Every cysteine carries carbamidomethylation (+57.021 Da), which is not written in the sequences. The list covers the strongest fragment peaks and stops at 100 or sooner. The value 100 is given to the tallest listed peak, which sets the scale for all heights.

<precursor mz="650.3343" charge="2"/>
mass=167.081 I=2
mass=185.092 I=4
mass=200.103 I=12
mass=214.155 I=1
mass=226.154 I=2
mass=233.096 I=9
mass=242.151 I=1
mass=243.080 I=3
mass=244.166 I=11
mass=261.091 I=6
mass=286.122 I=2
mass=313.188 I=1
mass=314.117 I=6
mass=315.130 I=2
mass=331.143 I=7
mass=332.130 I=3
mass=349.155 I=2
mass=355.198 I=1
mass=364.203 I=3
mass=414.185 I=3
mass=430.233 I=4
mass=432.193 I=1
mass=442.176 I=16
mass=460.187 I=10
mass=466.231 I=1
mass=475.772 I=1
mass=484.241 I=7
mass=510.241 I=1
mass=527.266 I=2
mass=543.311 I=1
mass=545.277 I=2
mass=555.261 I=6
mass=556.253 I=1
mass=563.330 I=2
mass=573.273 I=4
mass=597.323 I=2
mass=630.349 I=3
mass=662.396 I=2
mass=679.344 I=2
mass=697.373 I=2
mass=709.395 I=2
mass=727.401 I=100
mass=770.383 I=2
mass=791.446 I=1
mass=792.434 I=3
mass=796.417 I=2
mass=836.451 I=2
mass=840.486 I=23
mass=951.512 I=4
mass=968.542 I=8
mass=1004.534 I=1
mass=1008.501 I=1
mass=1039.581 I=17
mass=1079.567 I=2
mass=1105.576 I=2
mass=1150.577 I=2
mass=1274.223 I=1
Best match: EMAQIPSIGEPK, probability 99%
Calculated mass: 1298.6540 Da
Mass error: +0.0 ppm
Cleavages seen: 8 of 11
Ions assigned: 727.401 = y7, 840.486 = y8, 1039.581 = y10, 442.176 = b4-H2O, 200.103 = int. AQ, 244.166 = y2, 460.187 = b4, 233.096 = a2, 968.542 = y9, 484.241 = int. PSIGE, 331.143 = int. MAQ, 555.261 = b5-H2O, 261.091 = b2, 314.117 = b3-H2O, 430.233 = y4, 573.273 = b5, 951.512 = y9-NH3, 185.092 = int. PS, 630.349 = y6, 243.080 = b2-H2O, 364.203 = y7²⁺, 332.130 = b3, 709.395 = y7-H2O, 167.081 = int. PS-H2O, 545.277 = a5, 226.154 = y2-H2O, 475.772 = y9-H2O²⁺, 556.253 = b5-NH3, 313.188 = int. AQI, 543.311 = y5, 355.198 = y3-H2O, 432.193 = a4, 242.151 = int. QI, 214.155 = int. QI-CO

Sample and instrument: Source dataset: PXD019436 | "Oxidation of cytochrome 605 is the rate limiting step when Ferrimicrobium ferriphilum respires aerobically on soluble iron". Organism(s): Ferrimicrobium acidiphilum DSM 19497. Sample conditions: strain: DSM 19497; material: cells. For digestion, trypsin was used. Recorded with HCD fragmentation (instrument: Orbitrap Fusion).